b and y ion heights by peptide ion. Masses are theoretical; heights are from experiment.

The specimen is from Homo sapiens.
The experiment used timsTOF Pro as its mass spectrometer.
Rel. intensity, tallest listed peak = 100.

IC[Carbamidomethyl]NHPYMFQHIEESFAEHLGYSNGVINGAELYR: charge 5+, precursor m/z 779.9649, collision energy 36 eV
> 338.182=31 = y2
> 388.165=80 = b3
> 451.266=48 = y3
> 468.251=80 = y8^2+
> 525.224=34 = b4
> 580.309=60 = y4
> 651.346=54 = y5
> 664.787=41 = b10^2+
> 708.367=100 = y6
> 721.329=17 = b11^2+
> 756.876=63 = y14^2+
> 822.410=54 = y7
> 893.887=58 = b14^2+
> 916.380=18 = b7
> 935.495=67 = y8
> 946.469=46 = y17^2+
> 967.422=77 = b15^2+
> 1063.449=73 = b8
> 1067.462=96 = b17^2+
> 1163.559=38 = y21^2+
> 1191.507=38 = b9
> 1192.533=41 = b19^2+

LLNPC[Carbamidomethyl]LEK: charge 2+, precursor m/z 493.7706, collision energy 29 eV
> 389.239=50 = y3
> 549.270=69 = y4
> 646.323=100 = y5
> 760.366=39 = y6
> 873.450=44 = y7

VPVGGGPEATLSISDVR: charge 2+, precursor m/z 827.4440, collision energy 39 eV
> 274.187=69 = y2
> 296.197=97 = b3
> 389.214=97 = y3
> 410.240=57 = b5
> 467.261=83 = b6
> 476.246=46 = y4
> 564.314=47 = b7
> 676.362=64 = y6
> 693.357=100 = b8
> 764.394=37 = b9
> 789.446=36 = y7
> 865.441=64 = b10
> 890.494=47 = y8
> 961.531=64 = y9
> 978.525=47 = b11
> 1187.627=22 = y11
> 1244.648=81 = y12
> 1301.670=63 = y13
> 1358.691=11 = y14
> 1380.701=27 = b15

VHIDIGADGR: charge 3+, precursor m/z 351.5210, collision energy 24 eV
> 232.140=25 = y2
> 237.135=46 = b2
> 347.167=58 = y3
> 350.219=36 = b3
> 352.172=46 = y7^2+
> 418.204=54 = y4
> 465.246=94 = b4
> 475.226=100 = y5
> 477.244=39 = y9^2+
> 578.330=51 = b5
> 588.310=5 = y6
> 635.351=30 = b6

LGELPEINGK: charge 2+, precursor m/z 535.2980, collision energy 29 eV
> 300.155=30 = b3
> 318.177=18 = y3
> 413.239=28 = b4
> 431.261=29 = y4
> 560.304=18 = y5
> 639.335=32 = b6
> 657.357=100 = y6
> 752.419=16 = b7
> 770.441=32 = y7
> 899.483=22 = y8
> 956.505=46 = y9

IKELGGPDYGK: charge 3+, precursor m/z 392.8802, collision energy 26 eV
> 290.142=55 = y5^2+
> 367.198=89 = y3
> 371.229=33 = b3
> 482.225=98 = y4
> 579.277=96 = y5
> 636.299=100 = y6

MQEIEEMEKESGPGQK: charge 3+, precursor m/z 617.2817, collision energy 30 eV
> 260.106=64 = b2
> 332.193=21 = y3
> 389.149=56 = b3
> 429.246=58 = y4
> 486.267=94 = y5
> 502.233=64 = b4
> 545.763=37 = y10^2+
> 573.299=57 = y6
> 610.285=62 = y11^2+
> 631.276=40 = b5
> 674.806=51 = y12^2+
> 702.342=26 = y7
> 731.348=71 = y13^2+
> 788.337=15 = b14^2+
> 795.869=67 = y14^2+
> 830.437=41 = y8
> 852.366=58 = b15^2+
> 859.899=100 = y15^2+
> 959.479=56 = y9
> 1090.520=41 = y10
> 1348.605=24 = y12

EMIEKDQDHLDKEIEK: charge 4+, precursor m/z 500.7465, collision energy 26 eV
> 276.155=65 = y2
> 323.692=100 = y5^2+
> 437.748=41 = y7^2+
> 518.282=69 = y4
> 563.791=56 = y9^2+
> 646.377=88 = y5
> 685.333=98 = y11^2+
> 749.381=51 = y12^2+
> 761.404=53 = y6
> 813.902=79 = y13^2+
> 874.488=28 = y7
> 1011.547=7 = y8

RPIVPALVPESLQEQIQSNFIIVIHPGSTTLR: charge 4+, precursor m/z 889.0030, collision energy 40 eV
> 374.247=55 = b7^2+
> 423.782=76 = b8^2+
> 434.735=38 = y8^2+
> 466.314=27 = b4
> 580.345=42 = b11^2+
> 597.354=50 = y11^2+
> 634.352=58 = y6
> 634.404=51 = b6
> 727.430=45 = y13^2+
> 731.405=79 = y7
> 747.488=44 = b7
> 765.438=100 = b14^2+
> 827.967=64 = y15^2+
> 829.467=47 = b15^2+
> 846.556=55 = b8
> 868.464=38 = y8
> 886.009=39 = b16^2+
> 891.997=49 = y16^2+
> 948.539=44 = y17^2+
> 981.548=47 = y9
> 1012.568=47 = y18^2+
> 1072.651=25 = b10
> 1077.089=46 = y19^2+
> 1080.616=38 = y10
> 1159.683=5 = b11
> 1193.700=6 = y11
> 1241.177=42 = y22^2+
> 1272.767=28 = b12
> 1400.826=34 = b13
> 1654.927=6 = y15

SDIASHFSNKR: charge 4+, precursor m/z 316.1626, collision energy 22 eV
> 394.712=71 = y6^2+
> 417.257=62 = y3
> 438.228=94 = y7^2+
> 504.289=50 = y4
> 651.357=100 = y5
> 788.416=50 = y6
> 875.448=29 = y7

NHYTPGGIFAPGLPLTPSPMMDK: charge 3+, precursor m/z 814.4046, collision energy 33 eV
> 311.140=86 = y5^2+
> 415.172=100 = b3
> 516.220=87 = b4
> 558.775=77 = y10^2+
> 621.273=53 = y5
> 805.358=19 = y7
> 840.400=46 = b8
> 886.460=33 = y17^2+
> 963.497=37 = y19^2+
> 987.468=46 = b9
> 1058.505=50 = b10
> 1116.543=39 = y10
> 1229.627=46 = y11

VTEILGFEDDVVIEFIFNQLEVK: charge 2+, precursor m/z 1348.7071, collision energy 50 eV
> 330.166=65 = b3
> 375.224=44 = y3
> 443.250=100 = b4
> 488.308=65 = y4
> 556.334=67 = b5
> 613.356=65 = b6
> 616.366=33 = y5
> 730.409=44 = y6
> 760.424=38 = b7
> 877.478=62 = y7
> 889.467=82 = b8
> 990.562=40 = y8
> 1004.494=53 = b9
> 1119.521=56 = b10
> 1137.630=16 = y9
> 1218.589=32 = b11
> 1266.673=52 = y10
> 1317.657=43 = b12
> 1379.757=18 = y11
> 1430.741=28 = b13
> 1478.825=57 = y12
> 1577.894=32 = y13

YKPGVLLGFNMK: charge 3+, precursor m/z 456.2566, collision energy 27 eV
> 270.136=100 = y4^2+
> 292.166=81 = b2
> 392.196=80 = y3
> 488.287=56 = b9^2+
> 539.265=18 = y4
> 545.308=71 = b5
> 596.286=84 = y5
> 658.392=54 = b6
> 709.370=100 = y6
> 978.544=47 = y9